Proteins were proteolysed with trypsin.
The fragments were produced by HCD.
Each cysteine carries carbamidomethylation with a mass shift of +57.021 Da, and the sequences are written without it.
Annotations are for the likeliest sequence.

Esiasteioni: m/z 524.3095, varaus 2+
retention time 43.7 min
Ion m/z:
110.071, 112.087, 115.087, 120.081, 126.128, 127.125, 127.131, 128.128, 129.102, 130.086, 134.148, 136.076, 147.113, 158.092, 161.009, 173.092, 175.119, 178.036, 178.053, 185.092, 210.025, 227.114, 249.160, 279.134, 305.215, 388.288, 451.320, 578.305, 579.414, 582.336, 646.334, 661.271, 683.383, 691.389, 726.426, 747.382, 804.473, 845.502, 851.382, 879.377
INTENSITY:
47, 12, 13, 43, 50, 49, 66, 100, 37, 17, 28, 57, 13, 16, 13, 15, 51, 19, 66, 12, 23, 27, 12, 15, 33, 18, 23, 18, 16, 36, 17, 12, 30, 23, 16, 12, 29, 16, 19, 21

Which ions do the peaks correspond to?
m/z 175.12: y1
m/z 578.31: y5
m/z 691.39: y6
m/z 804.47: y7
m/z 726.43: b7
m/z 158.09: y1-NH3
m/z 227.11: b2-NH3
m/z 112.09: imm R-NH3
m/z 120.08: imm F

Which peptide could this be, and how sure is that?
SRLLQAGFR (near certain, 99%)

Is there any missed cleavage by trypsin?
Count: 1. Location: after R2.

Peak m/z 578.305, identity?
m/z 578.305 is y5: the last 5 residues (QAGFR), charge 1+.